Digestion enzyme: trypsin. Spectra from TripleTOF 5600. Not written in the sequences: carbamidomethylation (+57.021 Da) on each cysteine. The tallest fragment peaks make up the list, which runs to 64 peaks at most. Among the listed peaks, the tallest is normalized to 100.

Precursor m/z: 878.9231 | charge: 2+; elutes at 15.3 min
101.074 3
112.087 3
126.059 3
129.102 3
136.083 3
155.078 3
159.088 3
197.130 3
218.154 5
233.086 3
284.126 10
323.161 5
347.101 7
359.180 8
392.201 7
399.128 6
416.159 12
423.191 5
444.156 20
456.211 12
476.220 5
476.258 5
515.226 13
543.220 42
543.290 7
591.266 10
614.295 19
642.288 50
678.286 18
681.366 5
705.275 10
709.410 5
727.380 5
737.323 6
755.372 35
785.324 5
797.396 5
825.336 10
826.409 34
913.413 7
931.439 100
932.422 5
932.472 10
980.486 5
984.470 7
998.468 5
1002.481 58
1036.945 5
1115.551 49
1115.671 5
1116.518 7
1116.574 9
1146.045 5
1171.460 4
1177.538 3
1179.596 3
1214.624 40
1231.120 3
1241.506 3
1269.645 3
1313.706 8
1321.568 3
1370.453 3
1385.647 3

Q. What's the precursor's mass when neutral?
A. Applying (m/z − 1.00728) × 2 yields 1755.832 Da.

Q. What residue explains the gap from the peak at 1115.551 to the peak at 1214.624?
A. The observed gap, 99.073, agrees with the residue mass of valine (V), 99.068.

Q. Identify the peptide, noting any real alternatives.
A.
1) PGECVVIAPGVSDEEAK [99%]

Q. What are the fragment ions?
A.
- y1-H2O, 129.102
- y2, 218.154
- b3, 284.126
- int(GEC), 347.101
- a4, 416.159
- b4, 444.156
- int(PGVSD), 456.211
- a5, 515.226
- b5, 543.220
- y5, 591.266
- a6, 614.295
- b6, 642.288
- y6, 678.286
- a7, 727.380
- b7, 755.372
- b8, 826.409
- y9-H2O, 913.413
- y9, 931.439
- b10, 980.486
- y10-H2O, 984.470
- y10, 1002.481
- y11, 1115.551
- y12, 1214.624
- y13, 1313.706

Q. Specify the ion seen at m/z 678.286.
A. Ion y6 is the peak at m/z 678.286: the last 6 residues (SDEEAK), charge 1+.

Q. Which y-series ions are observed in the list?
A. y2, y5, y6, y9, y10, y11, y12 and y13.

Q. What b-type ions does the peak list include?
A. b3, b4, b5, b6, b7, b8 and b10.

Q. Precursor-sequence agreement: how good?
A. Calc. m/z 878.9247, error -1.9 ppm.